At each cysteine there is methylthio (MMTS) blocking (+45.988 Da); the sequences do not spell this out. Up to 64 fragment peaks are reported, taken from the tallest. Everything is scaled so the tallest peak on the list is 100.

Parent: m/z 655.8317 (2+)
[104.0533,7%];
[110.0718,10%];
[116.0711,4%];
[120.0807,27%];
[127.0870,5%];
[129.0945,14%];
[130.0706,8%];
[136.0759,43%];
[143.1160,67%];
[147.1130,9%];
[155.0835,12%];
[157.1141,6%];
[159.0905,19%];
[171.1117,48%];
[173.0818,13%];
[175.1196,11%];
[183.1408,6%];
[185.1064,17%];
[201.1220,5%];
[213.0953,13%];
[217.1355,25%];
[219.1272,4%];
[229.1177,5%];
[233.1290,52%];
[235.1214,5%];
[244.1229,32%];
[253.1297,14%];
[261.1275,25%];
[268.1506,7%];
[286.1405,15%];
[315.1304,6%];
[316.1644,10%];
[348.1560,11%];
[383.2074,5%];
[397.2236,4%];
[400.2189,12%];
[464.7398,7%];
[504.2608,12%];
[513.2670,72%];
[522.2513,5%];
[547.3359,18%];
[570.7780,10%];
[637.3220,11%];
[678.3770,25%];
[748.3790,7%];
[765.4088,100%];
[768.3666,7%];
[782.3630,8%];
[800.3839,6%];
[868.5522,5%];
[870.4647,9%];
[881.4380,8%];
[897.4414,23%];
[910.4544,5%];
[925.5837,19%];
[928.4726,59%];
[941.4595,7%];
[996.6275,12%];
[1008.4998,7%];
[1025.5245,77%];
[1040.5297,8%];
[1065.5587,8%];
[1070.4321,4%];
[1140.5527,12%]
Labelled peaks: 147.1130 y1+, 547.3359 y4+, 678.3770 y5+, 765.4088 y6+, 383.2074 y6++, 928.4726 y7+, 464.7398 y7++, 1025.5245 y8+, 513.2670 y8++, 1140.5527 y9+, 570.7780 y9++, 171.1117 b2+, 286.1405 b3+, 748.3790 y6-NH3+, 910.4544 y7-H2O+, 1008.4998 y8-NH3+, 504.2608 y8-H2O++, 143.1160 a2+, 201.1220 int. LD-CO, 229.1177 int. LD, 348.1560 int. PYS, 522.2513 int. SMFR, 782.3630 int. PYSMFR, 104.0533 immonium M, 120.0807 immonium F, 136.0759 immonium Y
Candidate sequences:
  GLDPYSMFRPK: confident
Monoisotopic mass: 1309.6489 Da
Mass error: -0.0 ppm
Matched intensity: 59%
Backbone bonds with an ion: 7 of 10
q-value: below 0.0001

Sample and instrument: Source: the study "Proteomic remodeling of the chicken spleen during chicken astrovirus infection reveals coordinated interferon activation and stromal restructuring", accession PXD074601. Sample origin: Gallus gallus. Spleen homogenized in SDS buffer, FASP digestion with trypsin/LysC after TCEP reduction and MMTS alkylation; nanoAcquity UPLC RP-18 160 min gradient, Q Exactive, data-dependent top-12 MS/MS, label-free quantification. Sample details: strain: specific-pathogen-free White Leghorn; material: spleen; time: 4 days post-infection. Protein digestion was performed with trypsin. The spectra were recorded on Q Exactive.